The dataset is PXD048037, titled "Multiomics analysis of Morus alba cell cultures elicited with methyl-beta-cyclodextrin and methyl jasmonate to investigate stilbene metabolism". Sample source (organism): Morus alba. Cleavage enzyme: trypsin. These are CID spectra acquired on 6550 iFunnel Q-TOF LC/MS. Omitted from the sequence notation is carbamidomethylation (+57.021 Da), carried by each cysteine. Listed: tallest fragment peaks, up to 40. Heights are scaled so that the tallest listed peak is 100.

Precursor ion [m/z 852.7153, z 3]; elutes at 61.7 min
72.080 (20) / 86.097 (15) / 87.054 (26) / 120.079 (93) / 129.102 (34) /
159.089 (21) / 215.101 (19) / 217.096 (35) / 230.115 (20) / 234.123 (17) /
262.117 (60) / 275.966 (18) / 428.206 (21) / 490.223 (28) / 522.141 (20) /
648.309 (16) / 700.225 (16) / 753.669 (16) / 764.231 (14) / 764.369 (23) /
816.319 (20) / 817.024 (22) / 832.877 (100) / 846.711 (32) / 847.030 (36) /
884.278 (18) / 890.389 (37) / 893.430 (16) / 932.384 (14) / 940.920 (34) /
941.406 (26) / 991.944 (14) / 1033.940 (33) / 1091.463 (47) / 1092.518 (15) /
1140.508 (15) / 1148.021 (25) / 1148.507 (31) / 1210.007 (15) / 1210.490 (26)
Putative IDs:
  FNLDWTDPDQSSEKENEAFQR, fairly high, 90%
Modified residues: none; Elemental formula: C110H158N30O41; Precursor error: +1.6 ppm; Intensity explained: 57%; Cleavages seen: 7 of 20; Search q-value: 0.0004; Observed mass: 2555.124 Da; Residues the ladder does not order: F1-N2, P8-E15, N16-R21
Fragment assignments:
ion	m/z
Imm-L/I	86.097
Imm-N	87.054
Imm-F	120.079
Imm-W	159.089
a2	234.123
b2	262.117
b4	490.223
y6	764.369
y14 2+	832.877
precursor-H2O 3+	846.711
precursor-NH3 3+	847.030
y15 2+	890.389
y16 2+	940.920
y17 2+	1033.940
y18 2+	1091.463
y19 2+	1148.021